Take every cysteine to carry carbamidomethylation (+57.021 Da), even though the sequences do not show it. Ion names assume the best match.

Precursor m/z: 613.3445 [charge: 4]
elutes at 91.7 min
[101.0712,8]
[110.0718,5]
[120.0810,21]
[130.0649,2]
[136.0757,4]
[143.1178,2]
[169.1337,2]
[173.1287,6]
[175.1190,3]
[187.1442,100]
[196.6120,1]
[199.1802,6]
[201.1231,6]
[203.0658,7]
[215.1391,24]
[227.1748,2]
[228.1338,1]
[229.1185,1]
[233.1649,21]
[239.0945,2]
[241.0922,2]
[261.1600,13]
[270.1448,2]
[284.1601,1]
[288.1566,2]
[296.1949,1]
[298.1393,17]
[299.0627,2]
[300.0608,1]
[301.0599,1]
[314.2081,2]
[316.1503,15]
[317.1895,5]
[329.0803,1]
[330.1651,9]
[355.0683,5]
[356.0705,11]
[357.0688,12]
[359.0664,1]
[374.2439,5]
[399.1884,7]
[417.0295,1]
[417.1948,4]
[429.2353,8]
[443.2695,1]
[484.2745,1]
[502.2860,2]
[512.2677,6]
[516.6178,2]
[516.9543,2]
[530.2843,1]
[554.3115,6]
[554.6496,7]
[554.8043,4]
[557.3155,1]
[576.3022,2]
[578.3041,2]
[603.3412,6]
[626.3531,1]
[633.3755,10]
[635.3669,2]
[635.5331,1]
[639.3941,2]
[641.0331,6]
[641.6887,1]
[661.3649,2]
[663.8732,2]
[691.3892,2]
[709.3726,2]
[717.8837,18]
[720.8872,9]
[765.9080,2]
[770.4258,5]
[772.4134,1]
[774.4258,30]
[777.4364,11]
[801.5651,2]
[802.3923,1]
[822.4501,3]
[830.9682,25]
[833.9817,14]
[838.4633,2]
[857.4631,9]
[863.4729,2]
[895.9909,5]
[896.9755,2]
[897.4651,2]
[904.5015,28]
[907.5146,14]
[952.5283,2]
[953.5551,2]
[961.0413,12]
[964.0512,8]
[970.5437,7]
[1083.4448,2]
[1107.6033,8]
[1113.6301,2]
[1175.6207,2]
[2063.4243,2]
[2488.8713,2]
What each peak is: y1 = 175.1190 | y5 = 633.3755 | y5++ = 317.1895 | y6 = 770.4258 | y7 = 857.4631 | y7++ = 429.2353 | y8 = 970.5437 | y9 = 1107.6033 | y9++ = 554.3115 | y12++ = 717.8837 | y13++ = 774.4258 | y13+++ = 516.6178 | y14++ = 830.9682 | y15++ = 904.5015 | y15+++ = 603.3412 | y16++ = 961.0413 | y16+++ = 641.0331 | b2 = 215.1391 | b3 = 330.1651 | b4 = 417.1948 | b5 = 530.2843 | y8-H2O = 952.5283 | y12-NH3++ = 709.3726 | y13-NH3++ = 765.9080 | y14-NH3++ = 822.4501 | y15-NH3++ = 895.9909 | b4-H2O = 399.1884 | b5-H2O = 512.2677 | b7-H2O = 772.4134 | b10-NH3 = 1113.6301 | a2 = 187.1442 | a5 = 502.2860 | SI-CO internal = 173.1287 | IL-CO internal = 199.1802 | SI internal = 201.1231 | DS internal = 203.0658 | IL internal = 227.1748 | LN internal = 228.1338 | LD internal = 229.1185 | LF-CO internal = 233.1649 | LF internal = 261.1600 | SIL-H2O internal = 296.1949 | LDS-H2O internal = 298.1393 | SIL internal = 314.2081 | LDS internal = 316.1503 | ILF internal = 374.2439 | imm. H = 110.0718 | imm. F = 120.0810 | imm. Y = 136.0757 | y13+++ iso1 = 516.9543
Top hit: TLDSILFLLNNVHLSHPVYVR, probability 0.99
PTMs: none | Formula: C114H180N30O30 | Explained intensity: 75% | Backbone bonds with an ion: 14 of 20 | Protein match: Parafibromin (CDC73, Q6P1J9) | Protein positions: 56-76 | Species: Homo sapiens | Precursor neutral mass: 2449.349 Da

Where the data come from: The sample was taken from Homo sapiens. Conditions of this sample: strain: Jurkat; extract: K-GG peptide immunoprecipitation; method: SILAC triple labelling (light/medium/heavy), basic reversed-phase fractionation; fraction: basic reversed-phase fraction 5. Fragmentation | HCD.